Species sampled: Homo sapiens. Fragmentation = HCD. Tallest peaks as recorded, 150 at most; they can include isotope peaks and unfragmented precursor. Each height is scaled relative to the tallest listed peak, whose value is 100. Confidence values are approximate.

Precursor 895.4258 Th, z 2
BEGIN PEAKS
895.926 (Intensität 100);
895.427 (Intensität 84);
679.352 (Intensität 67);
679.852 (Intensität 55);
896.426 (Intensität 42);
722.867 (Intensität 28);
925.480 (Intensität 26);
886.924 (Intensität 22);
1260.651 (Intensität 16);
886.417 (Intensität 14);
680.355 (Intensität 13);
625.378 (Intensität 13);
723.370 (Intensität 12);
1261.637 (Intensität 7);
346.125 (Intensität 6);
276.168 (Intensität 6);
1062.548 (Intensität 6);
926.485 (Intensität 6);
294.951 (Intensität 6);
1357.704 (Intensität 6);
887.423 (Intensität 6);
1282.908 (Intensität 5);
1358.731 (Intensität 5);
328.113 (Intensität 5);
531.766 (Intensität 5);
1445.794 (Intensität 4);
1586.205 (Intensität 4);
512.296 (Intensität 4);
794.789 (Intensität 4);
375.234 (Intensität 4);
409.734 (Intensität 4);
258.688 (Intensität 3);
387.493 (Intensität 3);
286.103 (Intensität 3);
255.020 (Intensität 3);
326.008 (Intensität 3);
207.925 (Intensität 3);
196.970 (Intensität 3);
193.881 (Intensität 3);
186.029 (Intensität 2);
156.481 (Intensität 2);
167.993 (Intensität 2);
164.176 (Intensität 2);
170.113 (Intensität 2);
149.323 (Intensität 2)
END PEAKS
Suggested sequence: (+42.01)-STDSPPTHGQDIHVTR
Chance of being right: 99%
Also possible: none close
Modified residues: acetylation on the N-terminus | Elemental formula: C74H116N24O28 | Calculated mass: 1788.8391 Da | Intensity explained: 88% | Bond coverage: 9 of 15 | Organism: Homo sapiens | Measured neutral mass: 1788.837 Da
Matched peaks: parent++ iso1 895.926; parent++ 895.427; y12++ 679.352; y12++ iso1 679.852; parent++ iso2 896.426; y13++ 722.867; y8 925.480; parent-NH3++ 886.924; y11 1260.651; parent-H2O++ 886.417; y12++ iso2 680.355; y5 625.378; y13++ iso1 723.370; b3 346.125; y2 276.168; y9 1062.548; y8 iso1 926.485; y12 1357.704; parent-NH3++ iso1 887.423; b3-H2O 328.113; y9++ 531.766; y4 512.296; y3 375.234